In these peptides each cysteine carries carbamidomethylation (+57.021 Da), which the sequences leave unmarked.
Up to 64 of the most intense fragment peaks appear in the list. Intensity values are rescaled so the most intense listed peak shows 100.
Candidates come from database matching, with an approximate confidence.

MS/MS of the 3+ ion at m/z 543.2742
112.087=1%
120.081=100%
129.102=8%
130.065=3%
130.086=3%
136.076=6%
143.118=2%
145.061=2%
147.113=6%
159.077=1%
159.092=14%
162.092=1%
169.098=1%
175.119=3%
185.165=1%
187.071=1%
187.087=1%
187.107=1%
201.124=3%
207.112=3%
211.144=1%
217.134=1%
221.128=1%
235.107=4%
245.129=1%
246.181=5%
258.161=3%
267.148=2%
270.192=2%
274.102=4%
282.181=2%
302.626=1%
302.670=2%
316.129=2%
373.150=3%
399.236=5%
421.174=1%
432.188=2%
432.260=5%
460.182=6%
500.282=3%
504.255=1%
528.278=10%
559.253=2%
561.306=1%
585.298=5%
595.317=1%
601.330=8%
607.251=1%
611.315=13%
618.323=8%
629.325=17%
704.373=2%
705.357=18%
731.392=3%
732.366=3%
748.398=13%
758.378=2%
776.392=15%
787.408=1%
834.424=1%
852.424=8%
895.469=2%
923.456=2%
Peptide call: RLEETFFSGEWVK
Probability: 0.99
Not ruled out: n/a
Modifications: none
Formula: C76H110N18O22
Error: -2.1 ppm
Bonds covered: 11 of 12
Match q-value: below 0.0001
Order not shown by the fragments: R1-L2
Annotation: 112.087 [immonium R-NH3] | 120.081 [immonium F] | 129.102 [y1-H2O+] | 130.086 [y1-NH3+] | 145.061 [SG internal] | 147.113 [y1+] | 159.077 [GE-CO internal] | 159.092 [immonium W] | 187.071 [GE internal] | 207.112 [FS-CO internal] | 235.107 [FS internal] | 246.181 [y2+] | 270.192 [b2+] | 274.102 [SGE internal] | 316.129 [EW internal] | 373.150 [GEW internal] | 399.236 [b3+] | 421.174 [FSGE internal] | 432.260 [y3+] | 460.182 [SGEW internal] | 500.282 [a4+] | 528.278 [b4+] | 561.306 [y4+] | 601.330 [a5+] | 611.315 [b5-H2O+] | 618.323 [y5+] | 629.325 [b5+] | 705.357 [y6+] | 748.398 [a6+] | 758.378 [b6-H2O+] | 776.392 [b6+] | 852.424 [y7+] | 895.469 [a7+] | 923.456 [b7+]

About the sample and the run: Sampled organism(s): Echinococcus multilocularis. The proteins were cleaved with trypsin. Acquired with HCD fragmentation.